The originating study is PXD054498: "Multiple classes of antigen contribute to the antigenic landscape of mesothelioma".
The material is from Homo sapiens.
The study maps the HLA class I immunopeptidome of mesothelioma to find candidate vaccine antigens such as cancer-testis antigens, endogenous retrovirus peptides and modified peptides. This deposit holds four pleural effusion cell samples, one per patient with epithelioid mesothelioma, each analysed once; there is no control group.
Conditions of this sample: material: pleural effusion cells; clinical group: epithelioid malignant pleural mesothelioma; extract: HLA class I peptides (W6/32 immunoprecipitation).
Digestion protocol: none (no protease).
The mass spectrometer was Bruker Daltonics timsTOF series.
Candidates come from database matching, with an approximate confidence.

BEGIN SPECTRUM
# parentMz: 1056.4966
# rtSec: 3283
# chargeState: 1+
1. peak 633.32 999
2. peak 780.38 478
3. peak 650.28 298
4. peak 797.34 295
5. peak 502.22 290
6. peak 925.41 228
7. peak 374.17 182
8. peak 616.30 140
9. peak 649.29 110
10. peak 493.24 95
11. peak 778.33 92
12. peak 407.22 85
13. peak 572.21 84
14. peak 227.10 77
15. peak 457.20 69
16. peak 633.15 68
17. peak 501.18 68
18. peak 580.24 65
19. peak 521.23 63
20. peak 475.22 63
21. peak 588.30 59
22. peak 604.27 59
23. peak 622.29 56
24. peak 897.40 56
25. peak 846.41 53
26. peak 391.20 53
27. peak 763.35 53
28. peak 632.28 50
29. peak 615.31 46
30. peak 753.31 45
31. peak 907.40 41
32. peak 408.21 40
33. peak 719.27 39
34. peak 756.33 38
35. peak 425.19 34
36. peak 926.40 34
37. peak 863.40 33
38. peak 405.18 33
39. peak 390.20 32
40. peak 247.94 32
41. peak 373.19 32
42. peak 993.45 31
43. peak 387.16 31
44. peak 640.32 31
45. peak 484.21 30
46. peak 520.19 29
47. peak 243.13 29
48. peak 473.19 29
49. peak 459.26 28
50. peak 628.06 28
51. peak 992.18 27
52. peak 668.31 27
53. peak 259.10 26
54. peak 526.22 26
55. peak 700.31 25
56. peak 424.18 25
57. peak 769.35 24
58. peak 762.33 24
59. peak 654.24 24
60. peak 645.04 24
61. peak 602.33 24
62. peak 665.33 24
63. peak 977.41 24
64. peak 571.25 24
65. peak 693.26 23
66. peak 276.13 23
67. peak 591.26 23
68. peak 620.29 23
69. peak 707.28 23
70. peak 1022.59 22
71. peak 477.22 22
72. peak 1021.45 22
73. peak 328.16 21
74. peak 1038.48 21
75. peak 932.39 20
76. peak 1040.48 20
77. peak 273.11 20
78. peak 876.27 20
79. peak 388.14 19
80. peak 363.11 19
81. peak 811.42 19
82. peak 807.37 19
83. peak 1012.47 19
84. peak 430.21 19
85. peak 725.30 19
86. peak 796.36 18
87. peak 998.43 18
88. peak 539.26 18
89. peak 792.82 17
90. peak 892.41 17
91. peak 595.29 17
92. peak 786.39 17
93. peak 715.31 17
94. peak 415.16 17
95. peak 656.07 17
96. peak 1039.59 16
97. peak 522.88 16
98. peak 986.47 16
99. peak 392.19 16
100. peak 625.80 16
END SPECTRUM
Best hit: FEFPEFQL
Conf.: 99%
Modifications: none; Molecular formula: C53H69N9O14; Theoretical neutral mass: 1055.4964 Da; Precursor error: -6.7 ppm; Share of listed intensity explained: 60%; Cleavages seen: 6 of 7; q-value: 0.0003; Source protein: Small ribosomal subunit protein eS7 (RPS7, P62081); Protein's organism: Homo sapiens; Measured neutral mass: 1055.489 Da; Residues whose order the peaks leave open: F1-E2
Explained peaks: int. PE = 227.10; int. FQ = 276.13; int. EFP = 374.17; y3 = 407.22; b3 = 424.18; a4 = 493.24; int. PEFQ = 502.22; b4 = 521.23; y5-H2O = 615.31; y5-NH3 = 616.30; b5-H2O = 632.28; y5 = 633.32; b5 = 650.28; y6-NH3 = 763.35; a6 = 769.35; y6 = 780.38; b6 = 797.34; y7-NH3 = 892.41; a7 = 897.40; b7-H2O = 907.40; b7 = 925.41; b7 M+1 = 926.40; prec-H2O = 1038.48